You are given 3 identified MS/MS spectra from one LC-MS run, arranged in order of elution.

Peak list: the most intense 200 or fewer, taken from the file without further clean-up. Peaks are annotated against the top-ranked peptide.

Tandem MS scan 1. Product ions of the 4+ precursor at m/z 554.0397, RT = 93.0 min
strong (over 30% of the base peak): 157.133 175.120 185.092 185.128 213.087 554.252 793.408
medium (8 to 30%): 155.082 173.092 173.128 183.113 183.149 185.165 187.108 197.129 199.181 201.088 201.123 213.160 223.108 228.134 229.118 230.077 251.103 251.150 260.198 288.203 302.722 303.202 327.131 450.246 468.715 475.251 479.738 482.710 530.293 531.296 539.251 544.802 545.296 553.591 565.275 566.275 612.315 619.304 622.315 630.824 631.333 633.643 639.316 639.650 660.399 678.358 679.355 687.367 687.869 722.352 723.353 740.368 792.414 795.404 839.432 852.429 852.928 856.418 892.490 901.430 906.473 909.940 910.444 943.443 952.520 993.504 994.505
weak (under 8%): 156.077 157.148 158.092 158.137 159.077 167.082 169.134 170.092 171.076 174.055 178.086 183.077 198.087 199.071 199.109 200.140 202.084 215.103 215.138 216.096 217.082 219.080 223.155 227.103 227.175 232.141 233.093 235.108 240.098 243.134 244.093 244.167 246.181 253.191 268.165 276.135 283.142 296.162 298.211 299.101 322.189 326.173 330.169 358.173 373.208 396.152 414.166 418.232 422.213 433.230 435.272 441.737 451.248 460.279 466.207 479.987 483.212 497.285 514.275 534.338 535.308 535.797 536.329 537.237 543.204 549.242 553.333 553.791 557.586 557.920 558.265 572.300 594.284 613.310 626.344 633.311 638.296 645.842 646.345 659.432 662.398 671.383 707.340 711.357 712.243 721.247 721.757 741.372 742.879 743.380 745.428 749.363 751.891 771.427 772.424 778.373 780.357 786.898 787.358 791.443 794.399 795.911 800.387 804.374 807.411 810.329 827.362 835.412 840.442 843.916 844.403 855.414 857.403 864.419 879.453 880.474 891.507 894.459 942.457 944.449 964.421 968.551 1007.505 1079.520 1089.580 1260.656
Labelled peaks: a2+ = 157.133, b2+ = 185.128, y3+ = 303.202, y10++ = 545.296, y6+ = 612.315, y8+ = 839.432, y17++ = 909.940, y5+ = 475.251, y16++ = 852.429, y17++ isotope = 910.444, y13++ = 687.367, b15-H2O++ = 792.414, y9+ = 952.520, y18+++ = 639.316, y18+++ isotope = 639.650, y12++ = 630.824, internal PDN = 327.131, y13++ isotope = 687.869, y13-H2O++ = 678.358, y18++++ = 479.738, y7+ = 740.368, y17-NH3++ = 901.430, y15++ = 795.404, y7-H2O+ = 722.352, internal GDG = 230.077, y16++ isotope = 852.928, y7+ isotope = 741.372, y18++++ isotope = 479.987, y16-NH3++ = 843.916, b3+ = 298.211, y8+ isotope = 840.442, y2+ = 246.181, y14-H2O++ = 742.879, y10+ = 1089.580, internal LPD = 326.173, y15-NH3++ = 786.898, y14++ = 751.891, y14-H2O++ isotope = 743.380, y4+ = 418.232, a2+ isotope = 158.137, internal SEL = 330.169, internal LGNH = 422.213, y15++ isotope = 795.911, internal PDNSE = 543.204
Interpretation: ALLPDNSELGNHLVQHGDGVK
Estimated probability: 0.99
Other contenders: none close
PTMs: none

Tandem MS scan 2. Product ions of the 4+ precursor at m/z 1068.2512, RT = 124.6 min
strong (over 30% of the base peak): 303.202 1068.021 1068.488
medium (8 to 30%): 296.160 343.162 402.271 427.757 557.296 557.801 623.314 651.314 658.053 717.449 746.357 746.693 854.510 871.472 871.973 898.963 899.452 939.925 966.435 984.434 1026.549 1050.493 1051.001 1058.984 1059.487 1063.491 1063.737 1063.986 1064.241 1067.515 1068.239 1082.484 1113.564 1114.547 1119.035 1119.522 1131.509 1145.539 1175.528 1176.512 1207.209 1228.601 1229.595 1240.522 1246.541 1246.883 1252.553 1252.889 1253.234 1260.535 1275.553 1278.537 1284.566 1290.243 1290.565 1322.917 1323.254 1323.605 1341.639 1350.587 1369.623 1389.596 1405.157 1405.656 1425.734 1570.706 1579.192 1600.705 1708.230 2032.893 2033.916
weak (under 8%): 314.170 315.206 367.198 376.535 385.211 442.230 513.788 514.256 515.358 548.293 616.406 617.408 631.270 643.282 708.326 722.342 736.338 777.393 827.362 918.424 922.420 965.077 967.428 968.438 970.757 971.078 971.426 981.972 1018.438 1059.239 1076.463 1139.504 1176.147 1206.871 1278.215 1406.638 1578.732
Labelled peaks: y3+ = 303.202, precursor-NH3++++ = 1063.737, precursor-NH3++++ isotope = 1063.986, y12+ = 1228.601, y11++ = 557.296, precursor-NH3++++ 2nd isotope = 1064.241, b6+ = 651.314, b9+ = 984.434, y34+++ 2nd isotope = 1253.234, y19++ = 1050.493, b11+ = 1260.535, y20+++ = 746.357, b10+ = 1131.509, b19+ = 2032.893, y4+ = 402.271, b9-H2O+ = 966.435, b36+++ isotope = 1323.254, y26++ isotope = 1405.656, precursor-H2O++++ = 1063.491, y12+ isotope = 1229.595, y26++ = 1405.157, y11++ isotope = 557.801, b12+ = 1389.596, y8+ = 854.510, y20++ = 1119.035, y19++ isotope = 1051.001, b36+++ = 1322.917, a6+ = 623.314, y34+++ isotope = 1252.889, b31++ = 1708.230, y10+ = 1026.549, b3-H2O+ = 296.160, y14-NH3+ = 1425.734, y8++ = 427.757, y20+++ isotope = 746.693, y33+++ isotope = 1207.209, y34+++ = 1252.553, b15-H2O+ = 1600.705, y7+ = 717.449, y18++ = 981.972, y6+ = 616.406, b20-H2O++ = 1076.463, b3+ = 314.170, y11-H2O++ = 548.293, b4-H2O+ = 367.198, y33+++ = 1206.871, b5+ = 514.256, y15-NH3++ = 777.393, b4+ = 385.211, b7+ = 708.326, y6+ isotope = 617.408, y5+ = 515.358, y10++ = 513.788
Interpretation: EIAAEHGFEFEEAGTSVIDHHNYDQTLDSGDHTTLVVGK as its M+1 isotope
Estimated probability: 0.99
Other contenders: none close
PTMs: none

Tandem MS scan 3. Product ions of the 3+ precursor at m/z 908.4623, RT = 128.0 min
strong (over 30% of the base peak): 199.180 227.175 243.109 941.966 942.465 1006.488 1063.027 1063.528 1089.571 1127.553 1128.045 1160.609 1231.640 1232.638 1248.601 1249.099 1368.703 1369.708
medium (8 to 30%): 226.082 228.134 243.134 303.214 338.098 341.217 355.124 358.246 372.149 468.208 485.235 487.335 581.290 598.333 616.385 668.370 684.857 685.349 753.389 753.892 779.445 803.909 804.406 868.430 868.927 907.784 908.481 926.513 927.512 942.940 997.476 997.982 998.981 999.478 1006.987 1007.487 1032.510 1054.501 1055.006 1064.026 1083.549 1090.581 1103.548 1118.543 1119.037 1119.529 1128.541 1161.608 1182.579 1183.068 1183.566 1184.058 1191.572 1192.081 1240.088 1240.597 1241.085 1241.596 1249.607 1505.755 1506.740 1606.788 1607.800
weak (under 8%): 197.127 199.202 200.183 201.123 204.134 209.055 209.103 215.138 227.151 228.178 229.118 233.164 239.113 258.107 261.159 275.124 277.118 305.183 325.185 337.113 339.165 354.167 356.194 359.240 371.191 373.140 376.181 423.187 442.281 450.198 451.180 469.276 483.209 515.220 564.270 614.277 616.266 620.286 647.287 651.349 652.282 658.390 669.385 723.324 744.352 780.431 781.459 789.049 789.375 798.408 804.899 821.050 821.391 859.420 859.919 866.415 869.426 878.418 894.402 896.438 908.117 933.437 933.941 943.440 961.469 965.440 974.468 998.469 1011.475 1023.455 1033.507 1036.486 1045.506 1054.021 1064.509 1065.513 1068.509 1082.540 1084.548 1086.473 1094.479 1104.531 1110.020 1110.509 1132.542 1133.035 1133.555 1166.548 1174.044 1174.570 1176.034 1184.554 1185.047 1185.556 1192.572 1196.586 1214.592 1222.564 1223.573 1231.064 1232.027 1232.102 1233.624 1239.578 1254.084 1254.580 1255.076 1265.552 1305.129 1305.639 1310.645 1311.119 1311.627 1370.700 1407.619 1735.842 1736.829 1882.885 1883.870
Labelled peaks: a2+ = 199.180, y10+ = 1231.640, y11+ = 1368.703, y9+ = 1160.609, y17++ isotope = 1063.528, b2+ = 227.175, y17++ = 1063.027, internal NQ = 243.109, y15++ = 941.966, y16++ = 1006.488, y18++ = 1127.553, y20++ isotope = 1249.099, y20++ = 1248.601, y18++ isotope = 1128.045, y8+ = 1089.571, y10+ isotope = 1232.638, y11+ isotope = 1369.708, y15++ isotope = 942.465, y17++ 2nd isotope = 1064.026, y20++ 2nd isotope = 1249.607, y7+ = 926.513, y16++ isotope = 1006.987, y18++ 2nd isotope = 1128.541, y20-H2O++ 2nd isotope = 1240.597, internal NQE = 372.149, y19-NH3++ isotope = 1183.566, y18-H2O++ = 1118.543, b3+ = 341.217, y19-NH3++ = 1183.068, y11++ = 684.857, y9+ isotope = 1161.608, y13++ = 803.909, y4+ = 487.335, y6+ = 779.445, y18-H2O++ 2nd isotope = 1119.529, y18-H2O++ isotope = 1119.037, internal LN = 228.134, y19++ = 1191.572, y12+ = 1505.755, y16-H2O++ isotope = 997.982, y16++ 2nd isotope = 1007.487, y14++ = 868.430, y16-H2O++ = 997.476, internal LNQE = 485.235, y8+ isotope = 1090.581, y12++ = 753.389, y19++ isotope = 1192.081, y12++ isotope = 753.892, y20-H2O++ isotope = 1240.088, y14++ isotope = 868.927, y13++ isotope = 804.406, y5+ = 616.385, b5-NH3+ = 581.290, y13+ = 1606.788, y7+ isotope = 927.512, y19-H2O++ = 1182.579, y13+ isotope = 1607.800, y17-NH3++ = 1054.501, y19-NH3++ 2nd isotope = 1184.058, internal EL = 243.134, y2+ = 303.214, y17-NH3++ isotope = 1055.006, y20-H2O++ = 1239.578, y19-NH3++ 3rd isotope = 1184.554, internal QE = 258.107, y15-NH3++ = 933.437, internal QEL = 371.191, y11+ 2nd isotope = 1370.700, y14-H2O++ = 859.420, internal HA = 209.103, internal HH = 275.124, internal LNQ = 356.194, internal EF = 277.118, y14+ = 1735.842, internal EL-CO = 215.138, internal TH = 239.113, a2+ isotope = 200.183, y14++ 2nd isotope = 869.426, y21++ isotope = 1305.639, b2+ isotope = 228.178, b18-NH3++ = 1110.020, b4+ = 469.276, y17-H2O++ = 1054.021, y14-H2O++ isotope = 859.919, y21++ = 1305.129, y15-NH3++ isotope = 933.941
Interpretation: LLNQELEFETHHAAYFYEAIRK as its M+1 isotope
Estimated probability: 0.99
Other contenders: none close
PTMs: none

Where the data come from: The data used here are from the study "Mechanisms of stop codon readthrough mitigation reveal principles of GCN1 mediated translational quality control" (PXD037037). Species listed for the study: Caenorhabditis elegans and Homo sapiens. The peptides result from digestion with trypsin. Acquired on Q Exactive HF with HCD.